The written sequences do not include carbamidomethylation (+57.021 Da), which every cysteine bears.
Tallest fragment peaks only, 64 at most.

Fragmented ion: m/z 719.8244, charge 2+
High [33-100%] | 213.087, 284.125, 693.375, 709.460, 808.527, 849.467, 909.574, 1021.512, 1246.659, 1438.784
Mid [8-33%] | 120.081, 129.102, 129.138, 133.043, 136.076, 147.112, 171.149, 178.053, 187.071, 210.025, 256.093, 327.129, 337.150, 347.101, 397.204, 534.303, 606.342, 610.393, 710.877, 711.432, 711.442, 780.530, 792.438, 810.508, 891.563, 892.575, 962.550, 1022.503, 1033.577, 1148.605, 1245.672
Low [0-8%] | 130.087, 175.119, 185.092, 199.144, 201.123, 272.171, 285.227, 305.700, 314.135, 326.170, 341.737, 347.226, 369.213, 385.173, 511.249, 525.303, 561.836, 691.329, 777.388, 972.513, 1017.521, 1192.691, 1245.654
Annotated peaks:
ion	m/z
immonium F	120.081
immonium C(cam)	133.043
immonium Y	136.076
y1+	175.119
b2+	187.071
y2+	272.171
b3+	347.101
y4+	534.303
y7+	777.388
y9+	1021.512
Hits: {"DACAPFGADVYPR": "high, 90%"}
Modifications: only the fixed ones
Explained intensity: 12%
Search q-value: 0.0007
Observed mass: 1437.634 Da
Residues the ladder does not order: D1-A2, P5-F6, G7-D9, V10-Y11

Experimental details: Peptides were generated by digestion with trypsin. Acquisition was done on Orbitrap Fusion. Fragments with a clear isotope pattern were recalculated as singly charged ions.